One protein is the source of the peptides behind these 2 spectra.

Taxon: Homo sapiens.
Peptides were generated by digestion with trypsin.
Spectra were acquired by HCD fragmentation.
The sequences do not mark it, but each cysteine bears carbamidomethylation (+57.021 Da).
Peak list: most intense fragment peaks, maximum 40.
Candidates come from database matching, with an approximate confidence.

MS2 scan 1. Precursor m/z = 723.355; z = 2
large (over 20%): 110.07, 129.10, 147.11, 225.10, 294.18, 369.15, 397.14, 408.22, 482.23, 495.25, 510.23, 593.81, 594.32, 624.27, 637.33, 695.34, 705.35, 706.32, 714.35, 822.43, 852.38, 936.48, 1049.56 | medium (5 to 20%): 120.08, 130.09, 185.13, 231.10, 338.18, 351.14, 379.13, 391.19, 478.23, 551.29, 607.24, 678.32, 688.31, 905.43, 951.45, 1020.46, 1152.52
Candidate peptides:
#1 GDSHLNVQ[+0.9840]VSNFK, near certain, 99%
Identified fragments: 936.48 y8, 510.23 b5, 624.27 b6, 1049.56 y9, 495.25 y4, 397.14 b4, 705.35 y6-H2O, 637.33 y11^2+, 369.15 a4, 594.32 y5, 294.18 y2, 482.23 a5, 593.81 y10^2+, 225.10 internal SH, 852.38 b8, 110.07 H immonium, 822.43 y7, 147.11 y1, 408.22 y3, 714.35 precursor-H2O^2+, 129.10 y1-H2O, 120.08 F immonium, 951.45 b9, 391.19 y3-NH3, 379.13 b4-H2O, 338.18 internal SHL, 607.24 b6-NH3, 478.23 y4-NH3, 1152.52 b11, 130.09 y1-NH3

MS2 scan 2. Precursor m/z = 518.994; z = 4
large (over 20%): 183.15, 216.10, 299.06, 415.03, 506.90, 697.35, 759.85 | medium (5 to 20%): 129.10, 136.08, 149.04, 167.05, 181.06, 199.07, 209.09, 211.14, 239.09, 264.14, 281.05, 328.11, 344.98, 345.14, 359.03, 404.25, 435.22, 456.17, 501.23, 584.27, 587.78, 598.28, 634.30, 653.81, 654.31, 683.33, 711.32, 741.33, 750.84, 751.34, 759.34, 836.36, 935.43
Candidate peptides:
#1 SQEPIPDDQKVSDDDKEK, near certain, 99%
Identified fragments: 759.85 y13^2+, 216.10 b2, 183.15 internal PI-CO, 506.90 y13^3+, 836.36 y7, 345.14 b3, 328.11 b3-NH3, 751.34 y13-H2O^2+ isotope, 935.43 y8, 750.84 y13-H2O^2+, 211.14 internal PI, 711.32 y12^2+, 129.10 y1-H2O, 654.31 b12-NH3^2+, 584.27 internal PDDQK, 653.81 y11^2+, 587.78 y10-NH3^2+, 199.07 b2-NH3, 634.30 y5, 404.25 y3, 456.17 internal PDDQ, 683.33 internal PDDQKV

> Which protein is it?
Protein LYRIC (MTDH, Q86UE4).

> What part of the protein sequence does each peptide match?
GDSHLNVQVSNFK (249-261), SQEPIPDDQKVSDDDKEK (415-432).

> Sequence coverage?
Of the 582 residues in the protein, the peptides cover 31, or 5%.